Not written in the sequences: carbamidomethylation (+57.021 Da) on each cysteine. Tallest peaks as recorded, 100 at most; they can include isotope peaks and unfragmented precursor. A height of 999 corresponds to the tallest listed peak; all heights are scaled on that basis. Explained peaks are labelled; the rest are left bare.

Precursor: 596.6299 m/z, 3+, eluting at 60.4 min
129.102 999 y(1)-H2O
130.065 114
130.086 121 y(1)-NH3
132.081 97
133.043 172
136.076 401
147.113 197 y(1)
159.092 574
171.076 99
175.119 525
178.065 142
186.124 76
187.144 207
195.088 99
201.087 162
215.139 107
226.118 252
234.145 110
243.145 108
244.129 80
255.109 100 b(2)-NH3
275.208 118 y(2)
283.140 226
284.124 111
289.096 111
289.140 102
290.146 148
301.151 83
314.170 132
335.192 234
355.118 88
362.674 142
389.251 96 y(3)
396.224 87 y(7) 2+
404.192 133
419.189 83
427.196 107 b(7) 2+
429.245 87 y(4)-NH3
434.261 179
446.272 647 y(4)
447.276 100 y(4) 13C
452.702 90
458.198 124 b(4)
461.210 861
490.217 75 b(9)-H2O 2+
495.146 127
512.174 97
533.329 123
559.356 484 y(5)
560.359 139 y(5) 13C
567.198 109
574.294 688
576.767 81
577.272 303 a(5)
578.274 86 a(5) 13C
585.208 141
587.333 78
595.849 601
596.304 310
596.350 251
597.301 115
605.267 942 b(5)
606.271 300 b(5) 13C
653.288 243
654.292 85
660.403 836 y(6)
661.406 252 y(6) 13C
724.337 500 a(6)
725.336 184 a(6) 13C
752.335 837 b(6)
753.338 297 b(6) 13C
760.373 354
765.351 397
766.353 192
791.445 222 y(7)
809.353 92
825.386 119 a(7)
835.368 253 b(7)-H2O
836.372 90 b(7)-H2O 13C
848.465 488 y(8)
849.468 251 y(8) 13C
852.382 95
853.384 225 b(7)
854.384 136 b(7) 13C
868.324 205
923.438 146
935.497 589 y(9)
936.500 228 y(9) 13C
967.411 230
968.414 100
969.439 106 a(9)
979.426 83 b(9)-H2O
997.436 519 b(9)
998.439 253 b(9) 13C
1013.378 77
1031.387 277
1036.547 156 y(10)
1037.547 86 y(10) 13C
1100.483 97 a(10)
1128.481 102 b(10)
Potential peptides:
* DREGFFTSGMTLGNKK - 99%
Chemical formula: C77H122N22O25S
Calculated mass: 1786.8672 Da
Precursor error: +0.4 ppm
Protein match: Profilin (LOC127349888, A0A8C4DXK7)
Protein's organism: Dicentrarchus labrax
Precursor neutral mass: 1786.868 Da
Residues whose order the peaks leave open: D1-G4
Probably co-isolated: GHCETPGEYWLGNDR [z=3] - y(1) = 175.119 | b(2) = 195.088 | y(2) = 290.146 | b(3) = 355.118 | y(3) = 404.192 | y(4) = 461.210 | y(5) = 574.294 | b(5) = 585.208 | y(6) = 760.373 | b(8) = 868.324 | y(7) = 923.438 | b(9) = 1031.387

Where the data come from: In terms of species, the sample is from Dicentrarchus labrax. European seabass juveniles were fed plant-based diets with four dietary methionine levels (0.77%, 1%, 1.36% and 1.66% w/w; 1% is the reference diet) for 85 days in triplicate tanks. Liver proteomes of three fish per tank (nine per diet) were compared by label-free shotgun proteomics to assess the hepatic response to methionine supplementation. Recorded for this sample: material: liver; time: 85 days of feeding. Proteins were proteolysed with trypsin. Spectrometer: Q Exactive.